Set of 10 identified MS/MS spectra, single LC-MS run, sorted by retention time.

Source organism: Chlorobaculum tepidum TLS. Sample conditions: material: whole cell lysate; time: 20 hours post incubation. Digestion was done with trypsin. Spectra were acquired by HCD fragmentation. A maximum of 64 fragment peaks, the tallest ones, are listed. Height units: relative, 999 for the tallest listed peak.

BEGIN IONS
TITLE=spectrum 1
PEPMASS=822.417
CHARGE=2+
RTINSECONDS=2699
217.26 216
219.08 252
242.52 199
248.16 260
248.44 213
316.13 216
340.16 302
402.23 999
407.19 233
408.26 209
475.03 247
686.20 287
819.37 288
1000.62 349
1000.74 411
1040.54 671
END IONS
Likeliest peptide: M[Oxidation]AQGAKPGEGGQLPGTK via the M+1 peak
Estimated confidence: probable, 90%
Annotation:
219.08,b2
248.16,y2
340.16,b4-CH4SO
402.23,y4
1040.54,y11

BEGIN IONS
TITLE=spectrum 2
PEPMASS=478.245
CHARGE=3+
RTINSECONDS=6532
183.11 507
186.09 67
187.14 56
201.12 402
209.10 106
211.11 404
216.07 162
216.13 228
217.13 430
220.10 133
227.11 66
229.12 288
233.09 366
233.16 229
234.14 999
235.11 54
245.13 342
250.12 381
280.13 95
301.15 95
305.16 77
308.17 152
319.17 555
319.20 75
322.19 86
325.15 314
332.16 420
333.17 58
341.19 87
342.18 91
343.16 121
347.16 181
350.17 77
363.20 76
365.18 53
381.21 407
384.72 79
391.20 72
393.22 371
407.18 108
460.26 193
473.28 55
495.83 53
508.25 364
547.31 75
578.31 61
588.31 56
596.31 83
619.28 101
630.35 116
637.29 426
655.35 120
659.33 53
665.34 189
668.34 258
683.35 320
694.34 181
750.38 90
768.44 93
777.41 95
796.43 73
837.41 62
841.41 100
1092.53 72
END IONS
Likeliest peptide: PSRPGTSLEDAFR
Estimated confidence: confident, 99%
Annotation:
305.16,y2-NH3
322.19,y2
333.17,b7-H2O^2
341.19,b3
342.18,b7^2
343.16,int. PGTS
393.22,y3
508.25,y4
578.31,b6-H2O
596.31,b6
619.28,y5-H2O
637.29,y5
655.35,a7
659.33,y12-H2O^2
665.34,b7-H2O
668.34,y12^2
683.35,b7
750.38,y6
768.44,a8
796.43,b8
837.41,y7
1092.53,y10

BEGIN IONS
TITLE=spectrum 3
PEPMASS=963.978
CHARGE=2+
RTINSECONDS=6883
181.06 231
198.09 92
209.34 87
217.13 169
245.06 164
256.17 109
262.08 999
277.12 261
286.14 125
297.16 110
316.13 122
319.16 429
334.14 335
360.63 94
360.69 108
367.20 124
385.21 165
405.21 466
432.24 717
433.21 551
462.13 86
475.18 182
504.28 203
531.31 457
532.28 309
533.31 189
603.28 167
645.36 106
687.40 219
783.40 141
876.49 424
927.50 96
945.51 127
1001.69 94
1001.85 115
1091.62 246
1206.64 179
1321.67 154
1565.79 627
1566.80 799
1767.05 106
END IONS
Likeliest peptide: NM[Oxidation]VPFDDKSPFVTSGIR via the M+1 peak
Estimated confidence: probable, 90%
Annotation:
198.09,b2-CH4SO
245.06,b2-NH3
262.08,b2
297.16,b3-CH4SO
475.18,int. PFDD
532.28,int. PFVTS
533.31,y5
603.28,int. PFDDK
783.40,y14^2
876.49,y8
945.51,y9-H2O
1091.62,y10
1206.64,y11
1321.67,y12
1565.79,y14
1566.80,y14+i

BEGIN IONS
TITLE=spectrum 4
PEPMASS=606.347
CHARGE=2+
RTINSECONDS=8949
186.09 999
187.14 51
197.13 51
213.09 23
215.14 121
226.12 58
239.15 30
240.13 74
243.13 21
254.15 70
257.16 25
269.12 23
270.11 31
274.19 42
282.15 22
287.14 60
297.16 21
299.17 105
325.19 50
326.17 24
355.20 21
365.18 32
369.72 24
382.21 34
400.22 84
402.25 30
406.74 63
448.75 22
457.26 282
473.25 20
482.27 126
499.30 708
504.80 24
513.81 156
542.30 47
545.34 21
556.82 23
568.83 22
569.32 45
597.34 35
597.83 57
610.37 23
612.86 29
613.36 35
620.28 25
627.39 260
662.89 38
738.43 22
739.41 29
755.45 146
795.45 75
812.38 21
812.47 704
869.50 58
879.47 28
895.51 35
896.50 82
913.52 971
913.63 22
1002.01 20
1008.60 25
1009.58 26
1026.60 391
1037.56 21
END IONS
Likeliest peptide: GQITGQKPQVR
Estimated confidence: confident, 99%
Annotation:
186.09,b2
187.14,int. IT-CO
197.13,int. IT-H2O
215.14,int. IT
226.12,int. PQ
257.16,y2-NH3
269.12,int. TGQ-H2O
274.19,y2
282.15,b3-NH3
287.14,int. TGQ
299.17,b3
325.19,int. PQV
369.72,y6-NH3^2
382.21,b4-H2O
400.22,b4
402.25,y3
406.74,y7^2
448.75,y8-NH3^2
457.26,y8^2
482.27,y4-NH3
499.30,y4
504.80,y9-H2O^2
513.81,y9^2
568.83,y10-H2O^2
569.32,y10-NH3^2
597.34,parent-H2O^2
597.83,parent-NH3^2
610.37,y5-NH3
627.39,y5
738.43,y6-NH3
755.45,y6
795.45,y7-NH3
812.47,y7
895.51,y8-H2O
896.50,y8-NH3
913.52,y8
1008.60,y9-H2O
1009.58,y9-NH3
1026.60,y9

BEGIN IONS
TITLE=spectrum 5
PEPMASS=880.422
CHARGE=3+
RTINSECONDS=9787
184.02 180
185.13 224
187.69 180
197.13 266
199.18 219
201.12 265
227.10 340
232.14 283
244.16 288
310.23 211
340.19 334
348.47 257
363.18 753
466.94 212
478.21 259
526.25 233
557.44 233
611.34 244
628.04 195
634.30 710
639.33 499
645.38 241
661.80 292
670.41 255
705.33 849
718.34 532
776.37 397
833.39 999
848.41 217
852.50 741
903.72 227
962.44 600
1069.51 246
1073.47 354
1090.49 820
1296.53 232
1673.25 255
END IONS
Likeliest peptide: IPELDALTM[Oxidation]SYNAIQEGAAGVDMGR via the M+1 peak
Estimated confidence: probable, 90%
Annotation:
185.13,int. AL
227.10,int. PE
232.14,y2
340.19,b3
363.18,y3
478.21,y4
526.25,int. PELDA
634.30,y6
639.33,b6
705.33,y7
776.37,y8
833.39,y9
962.44,y10
1073.47,y11-NH3
1090.49,y11

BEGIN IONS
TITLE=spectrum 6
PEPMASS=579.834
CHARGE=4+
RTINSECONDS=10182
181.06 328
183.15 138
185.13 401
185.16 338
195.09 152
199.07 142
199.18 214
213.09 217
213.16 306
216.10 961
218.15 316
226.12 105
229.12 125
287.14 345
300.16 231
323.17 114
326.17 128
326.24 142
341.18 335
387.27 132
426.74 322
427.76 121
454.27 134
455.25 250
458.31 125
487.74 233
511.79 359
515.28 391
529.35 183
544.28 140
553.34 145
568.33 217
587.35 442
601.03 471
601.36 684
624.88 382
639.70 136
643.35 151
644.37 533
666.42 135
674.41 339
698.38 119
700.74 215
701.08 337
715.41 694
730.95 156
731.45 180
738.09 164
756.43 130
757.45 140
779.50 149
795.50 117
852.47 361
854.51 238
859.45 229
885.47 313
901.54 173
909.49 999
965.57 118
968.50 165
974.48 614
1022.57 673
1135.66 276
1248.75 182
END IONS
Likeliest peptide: SQALDPDKIVLIIGHQAELVR via the M+1 peak
Estimated confidence: confident, 99%
Annotation:
185.13,int. AL
185.16,int. IV-CO
195.09,int. GH
199.07,b2-NH3
213.09,int. DP
213.16,int. IV
216.10,b2
229.12,int. LD
287.14,b3
300.16,int. ALD
326.17,int. LDP
326.24,int. IVL
341.18,int. PDK
387.27,y3
426.74,y7^2
454.27,int. PDKI
455.25,y8^2
511.79,y9^2
553.34,int. PDKIV
568.33,y10^2
587.35,y5
601.03,y16^3
601.36,y16^3+i
624.88,y11^2
666.42,int. PDKIVL
674.41,y12^2
698.38,y6-NH3
700.74,y19^3
701.08,y19^3+i
715.41,y6
730.95,y13^2
731.45,y13^2+i
852.47,y7
909.49,y8
968.50,b9
1022.57,y9
1135.66,y10
1248.75,y11

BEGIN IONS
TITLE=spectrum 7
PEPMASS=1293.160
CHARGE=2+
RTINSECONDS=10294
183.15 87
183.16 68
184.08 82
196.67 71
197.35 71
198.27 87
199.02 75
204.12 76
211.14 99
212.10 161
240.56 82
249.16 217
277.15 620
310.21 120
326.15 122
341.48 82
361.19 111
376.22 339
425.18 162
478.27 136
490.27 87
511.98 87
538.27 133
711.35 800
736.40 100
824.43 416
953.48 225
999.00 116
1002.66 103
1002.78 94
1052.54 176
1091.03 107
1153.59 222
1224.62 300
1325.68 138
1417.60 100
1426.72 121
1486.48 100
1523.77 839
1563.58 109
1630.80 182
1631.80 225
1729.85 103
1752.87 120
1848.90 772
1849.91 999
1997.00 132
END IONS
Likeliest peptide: YLVVNFPNNPTTATVELPFYER via the M+1 peak
Estimated confidence: confident, 98%
Annotation:
183.15,int. LP-CO
211.14,int. LP
212.10,int. PN
249.16,a2
277.15,b2
326.15,int. PNN
361.19,int. VNF
376.22,b3
711.35,y5
736.40,b6
824.43,y6
953.48,y7
1052.54,y8
1153.59,y9
1224.62,y10
1325.68,y11
1426.72,y12
1523.77,y13
1848.90,y16
1849.91,y16+i

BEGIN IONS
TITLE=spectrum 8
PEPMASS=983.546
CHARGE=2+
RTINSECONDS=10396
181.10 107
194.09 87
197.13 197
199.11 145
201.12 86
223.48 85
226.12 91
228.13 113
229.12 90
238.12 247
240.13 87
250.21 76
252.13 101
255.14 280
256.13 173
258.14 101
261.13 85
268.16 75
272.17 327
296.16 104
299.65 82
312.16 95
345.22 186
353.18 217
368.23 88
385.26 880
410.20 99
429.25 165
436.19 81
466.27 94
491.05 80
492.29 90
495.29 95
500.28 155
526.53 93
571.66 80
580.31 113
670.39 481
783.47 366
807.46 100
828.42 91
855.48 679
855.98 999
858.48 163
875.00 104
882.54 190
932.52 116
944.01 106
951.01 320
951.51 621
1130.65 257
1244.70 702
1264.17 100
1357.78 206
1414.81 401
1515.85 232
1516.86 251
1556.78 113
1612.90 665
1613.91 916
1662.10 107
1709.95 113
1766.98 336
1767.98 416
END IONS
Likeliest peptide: TPGPPTGINFTVIGLDLPR via the M+1 peak
Estimated confidence: confident, 99%
Annotation:
181.10,b2-H2O
199.11,b2
201.12,int. TV
228.13,a3
229.12,int. LD
238.12,b3-H2O
252.13,int. PGP
255.14,y2-NH3
256.13,b3
272.17,y2
296.16,int. PPT
353.18,b4
368.23,y3-NH3
385.26,y3
466.27,int. PPTGI
500.28,y4
580.31,int. PPTGIN
670.39,y6
783.47,y7
855.48,y16^2
855.98,y16^2+i
882.54,y8
932.52,y18^2
1130.65,y10
1244.70,y11
1357.78,y12
1414.81,y13
1515.85,y14
1516.86,y14+i
1612.90,y15
1613.91,y15+i
1709.95,y16
1766.98,y17
1767.98,y17+i

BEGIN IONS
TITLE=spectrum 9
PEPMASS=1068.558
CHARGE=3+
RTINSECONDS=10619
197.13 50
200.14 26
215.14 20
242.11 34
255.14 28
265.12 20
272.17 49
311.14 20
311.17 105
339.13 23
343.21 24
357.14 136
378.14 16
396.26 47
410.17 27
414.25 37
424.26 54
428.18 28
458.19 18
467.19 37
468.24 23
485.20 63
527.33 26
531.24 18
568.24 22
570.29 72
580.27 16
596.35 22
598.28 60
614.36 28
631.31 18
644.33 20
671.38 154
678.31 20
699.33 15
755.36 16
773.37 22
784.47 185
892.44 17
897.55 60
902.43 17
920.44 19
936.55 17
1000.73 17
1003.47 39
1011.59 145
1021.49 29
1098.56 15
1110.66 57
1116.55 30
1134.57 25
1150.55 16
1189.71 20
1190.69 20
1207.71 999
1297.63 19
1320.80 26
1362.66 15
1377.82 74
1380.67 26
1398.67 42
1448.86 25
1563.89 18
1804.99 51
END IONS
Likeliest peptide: ELKDSAEFTIYTPGSDAGIPVNILGSLAAPR via the M+1 peak
Estimated confidence: confident, 99%
Annotation:
197.13,int. PV
215.14,a2
242.11,int. PGS
255.14,y2-NH3
265.12,int. YT
272.17,y2
311.17,int. PVN
343.21,y3
357.14,int. PGSD
414.25,y4
424.26,int. IPVN
428.18,int. PGSDA
468.24,b4-H2O
485.20,int. PGSDAG
527.33,y5
596.35,y6-H2O
614.36,y6
644.33,b6
671.38,y7
755.36,b7-H2O
773.37,b7
784.47,y8
892.44,a8
897.55,y9
920.44,b8
1003.47,b9-H2O
1011.59,y10
1021.49,b9
1110.66,y11
1116.55,b10-H2O
1134.57,b10
1189.71,y12-H2O
1190.69,y12-NH3
1207.71,y12
1297.63,b11
1320.80,y13
1377.82,y14
1380.67,b12-H2O
1398.67,b12
1448.86,y15
1563.89,y16
1804.99,y19

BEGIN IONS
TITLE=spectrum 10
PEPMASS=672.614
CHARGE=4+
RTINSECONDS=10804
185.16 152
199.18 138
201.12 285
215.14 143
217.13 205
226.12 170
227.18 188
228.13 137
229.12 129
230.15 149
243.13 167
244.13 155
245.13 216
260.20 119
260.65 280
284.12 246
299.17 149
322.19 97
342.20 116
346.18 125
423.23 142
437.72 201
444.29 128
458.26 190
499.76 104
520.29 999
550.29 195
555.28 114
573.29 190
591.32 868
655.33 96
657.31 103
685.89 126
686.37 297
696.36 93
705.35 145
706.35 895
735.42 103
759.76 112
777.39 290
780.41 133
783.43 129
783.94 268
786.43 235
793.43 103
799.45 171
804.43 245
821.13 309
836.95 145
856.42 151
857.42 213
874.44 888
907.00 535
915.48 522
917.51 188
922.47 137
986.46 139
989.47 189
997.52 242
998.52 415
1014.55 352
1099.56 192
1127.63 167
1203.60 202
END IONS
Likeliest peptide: TKNSEILEVLIDKTLDPADAPTFR via the M+1 peak
Estimated confidence: confident, 99%
Annotation:
199.18,int. IL-CO
201.12,int. EV-CO
215.14,int. TL
227.18,int. IL
229.12,int. EV
230.15,b2
243.13,int. EI
244.13,int. DK
260.65,y4^2
284.12,int. DPA
322.19,y2
342.20,int. LEV
346.18,int. PTF
423.23,y3
437.72,y8^2
458.26,int. IDKT
520.29,y4
591.32,y5
655.33,b6-H2O
706.35,y6
777.39,y7
780.41,y14^2
783.94,b14-H2O^2
786.43,b7
836.95,y15^2
857.42,y8-NH3
874.44,y8
907.00,b16^2
915.48,b8
989.47,y9
997.52,b9-NH3
998.52,b9-NH3+i
1014.55,b9
1127.63,b10
1203.60,y11